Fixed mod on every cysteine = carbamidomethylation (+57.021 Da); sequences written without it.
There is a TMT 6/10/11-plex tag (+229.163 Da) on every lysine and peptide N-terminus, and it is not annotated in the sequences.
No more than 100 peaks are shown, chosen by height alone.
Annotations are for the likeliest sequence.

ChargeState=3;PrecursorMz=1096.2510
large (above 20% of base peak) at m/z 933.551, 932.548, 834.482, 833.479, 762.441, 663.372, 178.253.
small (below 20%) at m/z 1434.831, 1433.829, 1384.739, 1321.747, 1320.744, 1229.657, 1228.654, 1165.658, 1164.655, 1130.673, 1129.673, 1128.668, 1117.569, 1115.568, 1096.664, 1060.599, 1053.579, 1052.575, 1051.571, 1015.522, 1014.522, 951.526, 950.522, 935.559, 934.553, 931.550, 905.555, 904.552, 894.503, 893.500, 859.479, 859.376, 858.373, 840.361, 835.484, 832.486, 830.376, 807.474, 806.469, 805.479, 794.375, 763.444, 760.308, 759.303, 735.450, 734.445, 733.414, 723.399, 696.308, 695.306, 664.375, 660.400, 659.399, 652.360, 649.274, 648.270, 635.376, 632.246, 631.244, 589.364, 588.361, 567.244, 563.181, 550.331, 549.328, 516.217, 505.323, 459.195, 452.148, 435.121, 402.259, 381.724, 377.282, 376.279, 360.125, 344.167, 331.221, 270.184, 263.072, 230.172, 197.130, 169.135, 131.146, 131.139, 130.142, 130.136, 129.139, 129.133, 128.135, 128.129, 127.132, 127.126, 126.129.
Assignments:
m/z 376.279: y1 +K
m/z 505.323: y2 +E
m/z 652.360: y3 +M[+15.9949]
m/z 723.399: y4 +A
m/z 1014.522: y7 +GSF
m/z 1115.568: y8 +T
m/z 1228.654: y9 +L
m/z 1384.739: y11 +GV
m/z 331.221: b1 +T
m/z 402.259: b2 +A
m/z 549.328: b3 +F
m/z 663.372: b4 +N
m/z 762.441: b5 +V
m/z 833.479: b6 +A
m/z 932.548: b7 +V
m/z 1128.668: b9 +PV
m/z 588.361: y3-CH4SO
m/z 659.399: y4-CH4SO
m/z 806.469: y5-CH4SO
m/z 893.500: y6-CH4SO
m/z 950.522: y7-CH4SO
m/z 1051.571: y8-CH4SO
m/z 1164.655: y9-CH4SO
m/z 1320.744: y11-CH4SO
m/z 1433.829: y12-CH4SO
m/z 635.376: a4
m/z 734.445: a5
m/z 805.479: a6
m/z 904.552: a7
m/z 169.135: internal VP-CO
m/z 197.130: internal VP
m/z 263.072: internal M[+15.9949]D
m/z 270.184: internal VAV
m/z 344.167: internal PVM[+15.9949]
m/z 435.121: internal M[+15.9949]DGD
m/z 459.195: internal PVM[+15.9949]D
m/z 516.217: internal PVM[+15.9949]DG
m/z 631.244: internal PVM[+15.9949]DGD
m/z 230.172: tag ion
m/z 126.129: tag reporter
m/z 127.126: tag reporter
m/z 127.132: tag reporter
m/z 128.129: tag reporter
m/z 128.135: tag reporter
m/z 129.133: tag reporter
m/z 129.139: tag reporter
m/z 130.136: tag reporter
m/z 130.142: tag reporter
m/z 131.139: tag reporter
m/z 131.146: tag reporter
m/z 377.282: y1 iso1
m/z 550.331: b3 iso1
m/z 589.364: y3-CH4SO iso1
m/z 632.246: internal PVM[+15.9949]DGD iso1
m/z 660.400: y4-CH4SO iso1
m/z 664.375: b4 iso1
m/z 735.450: a5 iso1
m/z 763.444: b5 iso1
m/z 807.474: y5-CH4SO iso1
m/z 834.482: b6 iso1
m/z 835.484: b6 iso2
m/z 894.503: y6-CH4SO iso1
m/z 905.555: a7 iso1
m/z 933.551: b7 iso1
m/z 934.553: b7 iso2
m/z 935.559: b7 iso3
m/z 951.526: y7-CH4SO iso1
m/z 1015.522: y7 iso1
m/z 1052.575: y8-CH4SO iso1
m/z 1053.579: y8-CH4SO iso2
m/z 1129.673: b9 iso1
m/z 1130.673: b9 iso2
m/z 1165.658: y9-CH4SO iso1
m/z 1229.657: y9 iso1
m/z 1321.747: y11-CH4SO iso1
m/z 1434.831: y12-CH4SO iso1
Top candidate: TAFNVAVPVM[+15.9949]DGDQVLGVLTGSFAM[+15.9949]EK
Posterior probability: 0.99
PTMs: oxidation on M10 and oxidation on M25
Molecular formula: C140[13C]8H238N32[15N]2O45S2
Error: +8.5 ppm
Explained intensity: 86%
Bond coverage: 16 of 26
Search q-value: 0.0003
From protein: Methyl-accepting chemotaxis sensory transducer (Dhaf_3136, B8G098)
Organism: Desulfitobacterium hafniense
Stretches of unproven order: P8-V9, M10-L16, G17-V18, G21-F23

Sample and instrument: Sample organism: Desulfitobacterium hafniense DCB-2. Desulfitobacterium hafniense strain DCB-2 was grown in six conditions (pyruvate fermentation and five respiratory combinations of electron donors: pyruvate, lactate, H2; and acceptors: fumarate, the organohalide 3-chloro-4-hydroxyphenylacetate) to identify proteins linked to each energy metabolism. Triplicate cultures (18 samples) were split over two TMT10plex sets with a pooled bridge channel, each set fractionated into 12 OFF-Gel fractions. The sample: strain: DCB-2; material: cells; extract: OFF-Gel peptide fraction; fraction: 01. Digestion protease: trypsin. MS instrument: Orbitrap Fusion Lumos | fragmentation: HCD.